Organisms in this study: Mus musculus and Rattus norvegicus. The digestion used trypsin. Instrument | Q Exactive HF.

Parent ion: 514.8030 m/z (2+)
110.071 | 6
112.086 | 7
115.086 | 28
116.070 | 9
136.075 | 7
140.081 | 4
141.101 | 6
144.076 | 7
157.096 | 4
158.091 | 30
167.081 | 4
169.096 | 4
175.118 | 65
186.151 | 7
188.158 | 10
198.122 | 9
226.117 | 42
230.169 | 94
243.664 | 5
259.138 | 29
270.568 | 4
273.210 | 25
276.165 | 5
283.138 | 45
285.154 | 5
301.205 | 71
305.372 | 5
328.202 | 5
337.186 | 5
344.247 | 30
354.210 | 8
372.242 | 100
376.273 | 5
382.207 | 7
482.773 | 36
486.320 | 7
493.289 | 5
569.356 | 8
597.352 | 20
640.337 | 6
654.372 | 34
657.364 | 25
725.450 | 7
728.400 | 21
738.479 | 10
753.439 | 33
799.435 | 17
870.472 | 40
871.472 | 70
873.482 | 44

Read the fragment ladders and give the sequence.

With m/z 514.8030 and charge 2+, the precursor has a neutral mass of 1027.591 Da.

y series, C-terminal residue first, counted from water plus a proton (19.018):
y1 175.118: +156.100 = R
y2 276.165: +101.047 = T
y 657.364: +381.199 = residues not identified by this step
y 728.400: +71.036 = A
Remainder from the last y ion to MH+: 300.20 = A with the terminal +229.16

b-ion ladder, read starting at the N-terminus, from a single proton (1.007):
b1 301.205: +300.198 = A with the terminal +229.16
b2 372.242: +71.037 = A
b4 597.352: +225.110 = a gap consistent with P + Q
b5 654.372: +57.020 = G
b6 753.439: +99.067 = V
Mass difference, last b ion to MH+ minus H2O: 257.15 = a gap consistent with R + T

Sequence with mass gaps: (+229.16)-AA[225.110 Da]GVTR.

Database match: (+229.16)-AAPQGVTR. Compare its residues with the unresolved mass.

- PQ: calculated 225.111, observed 225.110
Peptide mass: 1027.598 Da (calculated).

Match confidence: very high, 99%
Assigned peaks:
112.09,immonium R-NH3
141.10,internal AP-CO
157.10,internal GV
158.09,y1-NH3
169.10,internal AP
175.12,y1
198.12,internal PQ-CO
226.12,internal PQ
230.17,tag ion
259.14,y2-NH3
273.21,a1
276.17,y2
283.14,internal PQG
285.15,internal QGV
301.21,b1
344.25,a2
372.24,b2
382.21,internal PQGV
569.36,a4
597.35,b4
640.34,y6-NH3
654.37,b5
657.36,y6
725.45,a6
728.40,y7
753.44,b6